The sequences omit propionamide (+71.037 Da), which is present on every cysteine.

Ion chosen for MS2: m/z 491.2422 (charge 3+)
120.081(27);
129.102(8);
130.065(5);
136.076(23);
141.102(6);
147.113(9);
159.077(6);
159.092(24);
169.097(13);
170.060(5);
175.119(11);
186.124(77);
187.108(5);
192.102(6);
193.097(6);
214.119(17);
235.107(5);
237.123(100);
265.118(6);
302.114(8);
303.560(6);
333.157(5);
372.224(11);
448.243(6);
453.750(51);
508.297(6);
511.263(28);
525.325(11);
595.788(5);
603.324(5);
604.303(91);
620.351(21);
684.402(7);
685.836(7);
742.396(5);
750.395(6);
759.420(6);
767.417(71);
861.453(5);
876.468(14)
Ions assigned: y1 +R at 175.119; y4 +PRP at 525.325; y6 +SF at 759.420; y7++ +F at 453.750; y8++ +D at 511.263; y9++ +W at 604.303; y10++ +Y at 685.836; b2 +TY at 265.118; y4-NH3 at 508.297; y6-NH3 at 742.396; y9-NH3++ at 595.788; a2 at 237.123; internal FS at 235.107; internal WD at 302.114; imm. F at 120.081; imm. Y at 136.076; imm. W at 159.092
Sequence: TYWDFSFPRPR - 0.99
Modifications: none | Elemental formula: C71H94N18O17 | Calculated monoisotopic mass: 1470.7044 Da | Cleavages seen: 7 of 10 | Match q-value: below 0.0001 | Taxon: Bos taurus | Precursor neutral mass: 1470.705 Da

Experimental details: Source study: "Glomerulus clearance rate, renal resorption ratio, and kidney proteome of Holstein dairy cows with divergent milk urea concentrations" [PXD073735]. The biological source of the sample is Bos taurus. Sample details: strain: German Holstein; material: kidney cortex and medulla; medium: total mixed ration, 15% crude protein. Peptides were generated by digestion with trypsin. Acquisition instrument: Q Exactive HF.